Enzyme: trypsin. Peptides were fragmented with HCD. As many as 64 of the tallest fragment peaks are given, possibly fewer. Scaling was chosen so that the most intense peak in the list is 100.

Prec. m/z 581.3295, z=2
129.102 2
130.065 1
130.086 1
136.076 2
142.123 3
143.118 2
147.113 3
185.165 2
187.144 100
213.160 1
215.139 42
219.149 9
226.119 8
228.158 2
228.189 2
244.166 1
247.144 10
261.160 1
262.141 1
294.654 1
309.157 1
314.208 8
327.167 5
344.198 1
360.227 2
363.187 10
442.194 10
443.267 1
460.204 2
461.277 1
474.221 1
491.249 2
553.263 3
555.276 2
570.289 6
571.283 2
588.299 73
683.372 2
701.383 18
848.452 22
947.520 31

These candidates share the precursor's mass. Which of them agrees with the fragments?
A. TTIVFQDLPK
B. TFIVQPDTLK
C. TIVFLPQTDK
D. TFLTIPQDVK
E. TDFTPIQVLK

Pick C, TIVFLPQTDK.

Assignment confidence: 99%
Fragment assignments:
187.144 → a(2)
588.299 → y(5)
215.139 → b(2)
947.520 → y(8)
848.452 → y(7)
701.383 → y(6)
247.144 → int(VF)
363.187 → y(3)
442.194 → int(PQTD)
219.149 → int(VF-CO)
226.119 → int(PQ)
314.208 → b(3)
570.289 → y(5)-H2O
327.167 → int(PQT)
147.113 → y(1)
129.102 → y(1)-H2O
491.249 → y(4)
683.372 → y(6)-H2O
360.227 → int(IVF)
185.165 → int(IV-CO)
474.221 → y(4)-NH3
461.277 → b(4)
443.267 → b(4)-H2O
294.654 → y(5)++
130.086 → y(1)-NH3
309.157 → int(PQT-H2O)
262.141 → y(2)
261.160 → int(FL)
213.160 → int(IV)